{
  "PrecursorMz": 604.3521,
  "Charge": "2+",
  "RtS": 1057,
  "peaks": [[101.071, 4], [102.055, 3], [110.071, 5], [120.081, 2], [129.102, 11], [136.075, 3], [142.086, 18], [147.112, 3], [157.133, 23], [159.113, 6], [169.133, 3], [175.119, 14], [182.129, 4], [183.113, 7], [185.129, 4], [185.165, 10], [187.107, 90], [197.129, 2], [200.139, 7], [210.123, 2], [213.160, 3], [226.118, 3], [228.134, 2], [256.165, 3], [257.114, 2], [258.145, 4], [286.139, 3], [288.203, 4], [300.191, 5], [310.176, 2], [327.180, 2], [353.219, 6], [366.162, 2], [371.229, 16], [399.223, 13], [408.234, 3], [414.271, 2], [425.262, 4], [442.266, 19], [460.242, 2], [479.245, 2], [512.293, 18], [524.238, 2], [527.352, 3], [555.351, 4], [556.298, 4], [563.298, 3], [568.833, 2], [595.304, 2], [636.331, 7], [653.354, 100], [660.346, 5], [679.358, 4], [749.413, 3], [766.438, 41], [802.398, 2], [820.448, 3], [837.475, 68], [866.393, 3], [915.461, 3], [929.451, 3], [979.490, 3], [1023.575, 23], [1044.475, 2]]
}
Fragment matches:
ion	m/z
y1+	175.119
y2+	288.203
y3+	425.262
y4+	556.298
y5+	653.354
y5++	327.180
y6+	766.438
y7+	837.475
y8+	1023.575
y8++	512.293
y9++	568.833
b2+	185.129
b3+	371.229
b4+	442.266
b5+	555.351
y3-NH3+	408.234
y5-NH3+	636.331
y6-NH3+	749.413
y7-NH3+	820.448
b3-H2O+	353.219
a2+	157.133
a4+	414.271
a5+	527.352
int K[Carboxymethyl]A	258.145
int LK[Carboxymethyl]	300.191
int PMH	366.162
int LPMH	479.245
imm(H)	110.071
Rank 1: ALK[Carboxymethyl]ALPMHIR, fair, 75%
Observed mass: 1206.690 Da

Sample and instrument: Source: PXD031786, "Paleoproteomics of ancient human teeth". Sample species: Homo sapiens. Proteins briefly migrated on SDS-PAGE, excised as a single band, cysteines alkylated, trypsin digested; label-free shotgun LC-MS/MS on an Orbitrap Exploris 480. Recorded for this sample: material: ancient tooth. Digestion protease: trypsin. The mass spectrometer was Orbitrap Exploris 480.